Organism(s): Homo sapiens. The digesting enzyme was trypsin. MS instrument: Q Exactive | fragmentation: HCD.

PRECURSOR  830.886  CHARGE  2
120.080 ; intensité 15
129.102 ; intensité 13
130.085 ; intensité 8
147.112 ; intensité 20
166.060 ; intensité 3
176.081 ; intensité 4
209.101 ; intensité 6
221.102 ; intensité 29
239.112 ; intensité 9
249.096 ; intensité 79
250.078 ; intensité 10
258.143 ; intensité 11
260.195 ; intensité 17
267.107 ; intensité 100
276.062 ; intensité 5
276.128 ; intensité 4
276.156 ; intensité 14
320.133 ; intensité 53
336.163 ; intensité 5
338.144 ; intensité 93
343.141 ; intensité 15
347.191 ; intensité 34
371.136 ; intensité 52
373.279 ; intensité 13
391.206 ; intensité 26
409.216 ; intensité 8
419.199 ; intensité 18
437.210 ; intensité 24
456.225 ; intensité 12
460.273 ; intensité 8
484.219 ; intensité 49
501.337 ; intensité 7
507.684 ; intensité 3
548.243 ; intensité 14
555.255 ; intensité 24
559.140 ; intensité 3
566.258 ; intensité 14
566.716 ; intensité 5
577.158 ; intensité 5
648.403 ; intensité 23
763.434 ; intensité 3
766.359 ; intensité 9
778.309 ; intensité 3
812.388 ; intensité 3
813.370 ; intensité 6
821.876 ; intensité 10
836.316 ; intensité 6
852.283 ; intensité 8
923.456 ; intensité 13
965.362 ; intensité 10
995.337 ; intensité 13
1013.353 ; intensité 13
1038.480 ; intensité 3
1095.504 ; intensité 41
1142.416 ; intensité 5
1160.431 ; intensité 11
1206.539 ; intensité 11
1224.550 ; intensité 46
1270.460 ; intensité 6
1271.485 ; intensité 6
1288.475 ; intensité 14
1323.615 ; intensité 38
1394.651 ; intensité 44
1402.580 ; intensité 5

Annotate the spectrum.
{"147.11": "y1+", "260.20": "y2+", "373.28": "y3+", "501.34": "y4+", "648.40": "y5+", "763.43": "y6+", "923.46": "y7+", "1038.48": "y8+", "1095.50": "y9+", "1224.55": "y10+", "1323.62": "y11+", "1394.65": "y12+", "766.36": "y13++", "267.11": "b2+", "338.14": "b3+", "437.21": "b4+", "566.26": "b5+", "1013.35": "b9+", "1160.43": "b10+", "1288.48": "b11+", "129.10": "y1-H2O+", "130.09": "y1-NH3+", "1206.54": "y10-H2O+", "249.10": "b2-H2O+", "320.13": "b3-H2O+", "419.20": "b4-H2O+", "548.24": "b5-H2O+", "995.34": "b9-H2O+", "1142.42": "b10-H2O+", "1270.46": "b11-H2O+", "239.11": "a2+", "409.22": "a4+", "821.88": "parent-H2O++", "209.10": "internal HA", "276.06": "internal DC(cam)", "120.08": "immonium F"}

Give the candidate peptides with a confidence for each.
* EHAVEGDC(cam)DFQLLK - high, 99%

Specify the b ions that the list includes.
b2, b3, b4, b5, b9, b10 and b11.

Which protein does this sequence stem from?
Alpha-2-HS-glycoprotein (AHSG, P02765), residues 107 to 120.

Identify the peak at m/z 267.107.
The peak at m/z 267.107 belongs to b2+, i.e. the first 2 residues (EH), charge 1+.